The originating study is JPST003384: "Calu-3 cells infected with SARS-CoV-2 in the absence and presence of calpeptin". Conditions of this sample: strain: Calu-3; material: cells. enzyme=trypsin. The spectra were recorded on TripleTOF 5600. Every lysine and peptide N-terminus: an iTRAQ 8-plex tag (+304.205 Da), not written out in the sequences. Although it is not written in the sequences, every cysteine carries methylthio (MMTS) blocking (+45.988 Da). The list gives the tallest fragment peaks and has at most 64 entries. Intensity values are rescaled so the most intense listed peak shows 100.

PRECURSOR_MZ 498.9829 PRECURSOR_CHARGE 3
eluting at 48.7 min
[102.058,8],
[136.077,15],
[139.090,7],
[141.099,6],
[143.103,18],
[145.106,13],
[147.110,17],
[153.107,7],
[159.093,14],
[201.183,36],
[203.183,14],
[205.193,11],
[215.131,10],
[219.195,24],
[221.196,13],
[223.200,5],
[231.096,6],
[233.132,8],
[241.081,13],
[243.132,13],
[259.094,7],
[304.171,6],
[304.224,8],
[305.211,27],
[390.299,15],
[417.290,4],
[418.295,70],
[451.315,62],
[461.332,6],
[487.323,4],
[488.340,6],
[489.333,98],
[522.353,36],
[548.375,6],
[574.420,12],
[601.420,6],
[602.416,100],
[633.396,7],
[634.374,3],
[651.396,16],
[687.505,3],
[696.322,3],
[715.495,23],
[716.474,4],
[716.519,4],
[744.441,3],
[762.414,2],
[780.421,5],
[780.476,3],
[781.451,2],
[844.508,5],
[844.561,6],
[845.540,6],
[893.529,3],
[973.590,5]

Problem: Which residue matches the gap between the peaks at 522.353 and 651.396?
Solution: The separation is 129.043, consistent with glutamate (E) at residue mass 129.043.

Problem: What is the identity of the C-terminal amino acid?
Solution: Lysine (K)

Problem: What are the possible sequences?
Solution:
* IALLEEAK - almost certain, 98%

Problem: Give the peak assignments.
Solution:
m/z 602.416: b3
m/z 489.333: b2
m/z 418.295: b1
m/z 451.315: y1
m/z 522.353: y2
m/z 305.211: whole tag
m/z 715.495: b4
m/z 651.396: y3
m/z 390.299: a1
m/z 243.132: int LE
m/z 574.420: a3
m/z 633.396: y3-H2O
m/z 461.332: a2
m/z 973.590: b6
m/z 634.374: y3-NH3
m/z 893.529: y5
m/z 687.505: a4

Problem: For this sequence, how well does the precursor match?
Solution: Error in ppm: -0.7 (calculated m/z 498.9832).

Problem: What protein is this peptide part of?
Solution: Radixin (RDX, P35241), residues 428 to 435; number of other genes with the same peptide: 1.

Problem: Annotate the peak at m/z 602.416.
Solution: m/z 602.416 corresponds to b3, i.e. the first 3 residues (IAL), charge 1+.

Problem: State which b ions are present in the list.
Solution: b1, b2, b3, b4 and b6.